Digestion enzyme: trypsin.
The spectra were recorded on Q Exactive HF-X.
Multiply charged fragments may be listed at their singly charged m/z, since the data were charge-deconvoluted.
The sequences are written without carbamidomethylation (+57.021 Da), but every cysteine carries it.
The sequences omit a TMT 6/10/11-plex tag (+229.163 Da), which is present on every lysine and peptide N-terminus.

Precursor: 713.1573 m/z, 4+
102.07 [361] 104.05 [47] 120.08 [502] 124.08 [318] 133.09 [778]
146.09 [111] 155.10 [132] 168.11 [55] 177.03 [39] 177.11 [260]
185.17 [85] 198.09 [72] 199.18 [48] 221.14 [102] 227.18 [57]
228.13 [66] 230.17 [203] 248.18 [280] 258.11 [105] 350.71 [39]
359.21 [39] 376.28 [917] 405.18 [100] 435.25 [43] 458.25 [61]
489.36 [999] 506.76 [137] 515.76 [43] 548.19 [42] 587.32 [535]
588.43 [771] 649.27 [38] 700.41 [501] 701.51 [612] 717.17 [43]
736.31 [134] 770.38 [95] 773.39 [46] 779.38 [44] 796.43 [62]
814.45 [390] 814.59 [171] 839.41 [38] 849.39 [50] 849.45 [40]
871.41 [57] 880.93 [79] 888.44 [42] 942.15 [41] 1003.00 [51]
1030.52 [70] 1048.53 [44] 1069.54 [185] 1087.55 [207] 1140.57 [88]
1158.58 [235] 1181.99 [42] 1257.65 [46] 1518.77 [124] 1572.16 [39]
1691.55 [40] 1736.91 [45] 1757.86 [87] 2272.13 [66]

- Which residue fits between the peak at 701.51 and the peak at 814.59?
  The two peaks differ by 113.08; this matches leucine or isoleucine (L/I), residue mass 113.08.

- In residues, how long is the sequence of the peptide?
  The peptide is 21 residues long.

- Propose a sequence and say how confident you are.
  - ELDINTDGAVNFQEFLILVIK | 99%

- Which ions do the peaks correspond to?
  120.08 (F immonium), 199.18 (internal-LI-28), 227.18 (internal-LI), 228.13 (internal-IN), 230.17 (intact tag), 258.11 (internal-QE), 359.21 (b1), 376.28 (y1), 405.18 (internal-FQE), 489.36 (y2), 587.32 (b3), 588.43 (y3), 700.41 (b4), 701.51 (y4), 814.45 (b5), 814.59 (y5), 1030.52 (b7), 1069.54 (b8-18), 1087.55 (b8), 1140.57 (b9-18), 1158.58 (b9), 1257.65 (b10), 1518.77 (b12), 1757.86 (b14-18)

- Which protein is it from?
  Protein S100-A8 (S100A8, P05109), residues 57 to 77.

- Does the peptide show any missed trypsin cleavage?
  No, none.

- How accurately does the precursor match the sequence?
  The m/z should be 713.1571 in theory, so the error is +0.3 ppm.